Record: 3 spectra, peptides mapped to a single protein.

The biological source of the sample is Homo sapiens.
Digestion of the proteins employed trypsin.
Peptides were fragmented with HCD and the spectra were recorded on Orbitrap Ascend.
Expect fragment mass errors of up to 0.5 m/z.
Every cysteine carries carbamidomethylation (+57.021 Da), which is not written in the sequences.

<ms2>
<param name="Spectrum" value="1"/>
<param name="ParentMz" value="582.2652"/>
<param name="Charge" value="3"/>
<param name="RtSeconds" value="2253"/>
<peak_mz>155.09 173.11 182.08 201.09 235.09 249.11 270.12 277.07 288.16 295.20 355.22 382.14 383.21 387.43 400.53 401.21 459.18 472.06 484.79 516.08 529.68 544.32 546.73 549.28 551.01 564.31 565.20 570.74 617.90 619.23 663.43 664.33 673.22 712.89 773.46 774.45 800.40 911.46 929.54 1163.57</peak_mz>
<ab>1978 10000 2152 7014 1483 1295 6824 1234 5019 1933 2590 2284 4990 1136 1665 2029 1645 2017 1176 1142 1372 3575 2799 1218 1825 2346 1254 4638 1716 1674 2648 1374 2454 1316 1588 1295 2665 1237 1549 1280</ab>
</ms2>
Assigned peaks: {"y1": 155.09, "a4": 355.22, "b4": 383.21, "y3": 387.43, "y4": 516.08, "y14+++": 544.32, "y8++": 546.73, "b6-H2O": 564.31, "y10++": 617.90, "y5": 663.43, "y5 isotope": 664.33, "y6": 800.40, "y7-H2O": 911.46, "y7": 929.54, "y9": 1163.57}
Rank 1: NPGNQAAYEHFETMK[Label:13C(6)15N(2)] (confident)

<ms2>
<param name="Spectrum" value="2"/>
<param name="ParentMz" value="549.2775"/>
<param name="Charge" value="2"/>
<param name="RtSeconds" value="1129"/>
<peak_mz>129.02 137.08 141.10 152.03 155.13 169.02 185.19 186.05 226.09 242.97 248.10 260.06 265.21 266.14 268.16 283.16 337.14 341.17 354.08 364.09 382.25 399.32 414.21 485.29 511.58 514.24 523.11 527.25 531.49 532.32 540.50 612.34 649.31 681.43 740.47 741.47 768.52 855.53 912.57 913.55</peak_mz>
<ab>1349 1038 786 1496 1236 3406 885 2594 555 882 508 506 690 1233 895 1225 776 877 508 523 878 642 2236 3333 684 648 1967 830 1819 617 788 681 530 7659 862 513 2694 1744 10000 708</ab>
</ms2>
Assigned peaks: {"y1-H2O": 137.08, "y1": 155.13, "b2-NH3": 169.02, "b2": 186.05, "b3-NH3": 226.09, "y2-H2O": 265.21, "y2-NH3": 266.14, "y2": 283.16, "y6++": 341.17, "b5-H2O": 399.32, "y3": 414.21, "y4": 485.29, "b6": 514.24, "precursor-H2O++": 540.50, "y6": 681.43, "y7": 768.52, "y8": 855.53, "y9": 912.57, "y9 isotope": 913.55}
Rank 1: GQGSSPVAMQK[Label:13C(6)15N(2)] (confident)

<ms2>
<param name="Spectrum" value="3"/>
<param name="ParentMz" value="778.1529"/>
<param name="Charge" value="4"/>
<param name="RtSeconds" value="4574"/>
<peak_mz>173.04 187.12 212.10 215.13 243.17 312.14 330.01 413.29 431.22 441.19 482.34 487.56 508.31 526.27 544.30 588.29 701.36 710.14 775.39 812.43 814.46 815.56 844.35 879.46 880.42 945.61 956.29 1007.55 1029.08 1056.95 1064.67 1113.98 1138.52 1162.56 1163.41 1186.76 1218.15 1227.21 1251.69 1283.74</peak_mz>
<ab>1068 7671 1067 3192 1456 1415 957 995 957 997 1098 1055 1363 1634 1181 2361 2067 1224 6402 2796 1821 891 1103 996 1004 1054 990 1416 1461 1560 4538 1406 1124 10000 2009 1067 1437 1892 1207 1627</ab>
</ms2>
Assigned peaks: {"a2": 187.12, "y2": 212.10, "b2": 215.13, "b4-H2O": 413.29, "b4": 431.22, "b5-H2O": 526.27, "b5": 544.30, "y19+++": 710.14, "y21+++": 775.39, "y15++": 844.35, "b16++": 880.42, "y9": 1007.55, "y18++": 1029.08, "y19++": 1064.67, "y20++": 1113.98, "y10": 1138.52, "y21++": 1162.56, "y22-H2O++": 1218.15, "y22++": 1227.21, "y11": 1251.69, "y23++": 1283.74}
Rank 1: TIESILEPVAQQISHLVIMHEEGEVDGK[Label:13C(6)15N(2)] (confident)

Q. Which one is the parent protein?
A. Vinculin (VCL, P18206).

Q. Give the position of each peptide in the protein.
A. TIESILEPVAQQISHLVIMHEEGEVDGK (8-35), GQGSSPVAMQK (342-352), NPGNQAAYEHFETMK (685-699).

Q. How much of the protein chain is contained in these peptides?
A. 54 of 1134 residues (5%).